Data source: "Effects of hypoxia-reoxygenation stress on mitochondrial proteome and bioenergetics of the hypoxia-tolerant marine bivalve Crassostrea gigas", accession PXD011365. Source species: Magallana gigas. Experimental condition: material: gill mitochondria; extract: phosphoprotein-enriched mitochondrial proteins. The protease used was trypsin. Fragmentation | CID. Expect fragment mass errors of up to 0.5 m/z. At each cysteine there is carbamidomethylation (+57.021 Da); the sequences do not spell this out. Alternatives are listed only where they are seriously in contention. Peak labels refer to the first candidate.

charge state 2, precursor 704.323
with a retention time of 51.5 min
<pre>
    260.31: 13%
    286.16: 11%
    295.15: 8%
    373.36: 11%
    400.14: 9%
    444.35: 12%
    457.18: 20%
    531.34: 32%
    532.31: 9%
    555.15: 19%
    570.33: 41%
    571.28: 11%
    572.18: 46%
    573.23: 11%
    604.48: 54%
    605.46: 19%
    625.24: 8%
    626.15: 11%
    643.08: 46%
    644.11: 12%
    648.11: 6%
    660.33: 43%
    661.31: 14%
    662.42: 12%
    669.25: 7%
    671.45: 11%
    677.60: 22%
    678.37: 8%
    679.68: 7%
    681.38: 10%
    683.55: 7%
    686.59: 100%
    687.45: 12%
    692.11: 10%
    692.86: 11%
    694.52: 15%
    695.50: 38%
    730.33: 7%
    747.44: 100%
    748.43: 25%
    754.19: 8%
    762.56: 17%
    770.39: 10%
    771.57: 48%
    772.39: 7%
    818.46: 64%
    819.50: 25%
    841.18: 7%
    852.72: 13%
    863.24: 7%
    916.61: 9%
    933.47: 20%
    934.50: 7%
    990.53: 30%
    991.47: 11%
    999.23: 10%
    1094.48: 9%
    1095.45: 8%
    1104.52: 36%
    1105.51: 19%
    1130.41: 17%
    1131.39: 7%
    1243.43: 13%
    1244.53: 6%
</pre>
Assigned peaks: 260.31 -> y2; 373.36 -> y3; 444.35 -> y4; 531.34 -> y5; 660.33 -> y6; 747.44 -> y7; 818.46 -> y8; 933.47 -> y9; 990.53 -> y10; 1104.52 -> y11; 286.16 -> b2-H2O; 400.14 -> b3-H2O; 457.18 -> b4-H2O; 572.18 -> b5-H2O; 1130.41 -> b11-H2O; 1243.43 -> b12-H2O; 695.50 -> precursor-H2O++; 532.31 -> y5 M+1; 748.43 -> y7 M+1; 819.50 -> y8 M+1; 934.50 -> y9 M+1; 991.47 -> y10 M+1; 1105.51 -> y11 M+1
Leading candidate: E(+14.02)CNGDASESALLK - fairly confident
Modifications: methylation on E1
Calculated mass: 1406.6348 Da
Share of listed intensity explained: 48%
Cleavages seen: 10 of 12